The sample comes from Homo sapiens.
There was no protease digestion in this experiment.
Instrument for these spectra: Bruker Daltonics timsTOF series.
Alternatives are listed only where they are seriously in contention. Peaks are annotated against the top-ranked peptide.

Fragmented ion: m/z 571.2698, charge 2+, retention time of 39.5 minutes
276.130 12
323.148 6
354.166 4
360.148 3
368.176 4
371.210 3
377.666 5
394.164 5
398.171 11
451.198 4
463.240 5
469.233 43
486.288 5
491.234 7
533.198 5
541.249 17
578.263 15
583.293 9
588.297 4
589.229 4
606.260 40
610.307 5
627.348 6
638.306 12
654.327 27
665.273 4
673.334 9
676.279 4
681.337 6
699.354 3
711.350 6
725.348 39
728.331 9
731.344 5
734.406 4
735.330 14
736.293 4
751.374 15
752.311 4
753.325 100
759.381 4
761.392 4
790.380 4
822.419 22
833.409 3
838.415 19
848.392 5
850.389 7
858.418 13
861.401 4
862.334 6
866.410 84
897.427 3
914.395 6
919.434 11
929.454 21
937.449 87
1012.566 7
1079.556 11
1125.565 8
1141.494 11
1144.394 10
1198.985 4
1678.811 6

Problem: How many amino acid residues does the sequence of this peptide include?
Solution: It contains 10 residues.

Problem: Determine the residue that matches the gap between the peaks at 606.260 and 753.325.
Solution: Here the gap is 147.065, a match for phenylalanine (F) with its residue mass of 147.068.

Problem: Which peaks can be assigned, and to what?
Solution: 276.130 (y2), 323.148 (int(NAH)), 371.210 (y3-H2O), 398.171 (b4), 451.198 (b5-H2O), 469.233 (b9++), 491.234 (int(PANAH)), 578.263 (a6), 589.229 (b6-NH3), 606.260 (b6), 638.306 (int(PANAHF)), 673.334 (y5), 735.330 (b7-H2O), 736.293 (b7-NH3), 753.325 (b7), 838.415 (a8), 848.392 (b8-H2O), 858.418 (y7), 866.410 (b8), 919.434 (b9-H2O), 929.454 (y8), 937.449 (b9)

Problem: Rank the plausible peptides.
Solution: DPANAHFIAW
Chance of being right: 99%
Runners-up: none

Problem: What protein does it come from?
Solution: ETS translocation variant 5 (ETV5, P41161), residues 380 to 389.